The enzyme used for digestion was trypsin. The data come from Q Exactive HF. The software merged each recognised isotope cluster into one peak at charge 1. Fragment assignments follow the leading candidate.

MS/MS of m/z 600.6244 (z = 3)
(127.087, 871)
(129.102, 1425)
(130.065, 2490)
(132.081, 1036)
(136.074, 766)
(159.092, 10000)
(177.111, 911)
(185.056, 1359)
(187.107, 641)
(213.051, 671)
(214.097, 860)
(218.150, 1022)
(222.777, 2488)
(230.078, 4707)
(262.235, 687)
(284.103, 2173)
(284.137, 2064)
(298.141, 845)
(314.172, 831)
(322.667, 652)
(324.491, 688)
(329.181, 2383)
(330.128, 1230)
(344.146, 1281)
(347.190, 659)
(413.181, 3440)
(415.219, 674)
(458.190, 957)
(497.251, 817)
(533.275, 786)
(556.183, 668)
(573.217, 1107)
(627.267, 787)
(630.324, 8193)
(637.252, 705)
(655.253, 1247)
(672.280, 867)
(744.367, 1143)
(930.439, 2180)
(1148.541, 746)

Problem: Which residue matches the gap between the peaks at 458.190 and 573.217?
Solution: The step is 115.027; aspartate (D) has residue mass 115.027 and matches it.

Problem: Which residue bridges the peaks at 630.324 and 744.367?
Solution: The two peaks differ by 114.043; this matches asparagine (N), residue mass 114.043.

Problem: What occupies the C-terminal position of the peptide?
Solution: Lysine, symbol K.

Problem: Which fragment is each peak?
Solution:
  218.15 y2 +AK
  347.19 y3 +E
  533.28 y4 +W
  630.32 y5 +P
  744.37 y6 +N
  930.44 y7 +W
  230.08 b2 +DN
  458.19 b4 +LD
  573.22 b5 +D
  672.28 b6 +V
  129.10 y1-H2O
  329.18 y3-H2O
  213.05 b2-NH3
  556.18 b5-NH3
  655.25 b6-NH3
  284.14 PW internal
  314.17 DVV internal
  330.13 DDV internal
  344.15 LDD internal
  413.18 PWE internal
  497.25 VWNP internal
  159.09 imm(W)

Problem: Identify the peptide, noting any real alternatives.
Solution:
  DNLDDVVVWNPWEAK (confidence 0.99)

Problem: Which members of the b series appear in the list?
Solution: b2, b4, b5 and b6.

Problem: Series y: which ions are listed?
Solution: y2, y3, y4, y5, y6 and y7.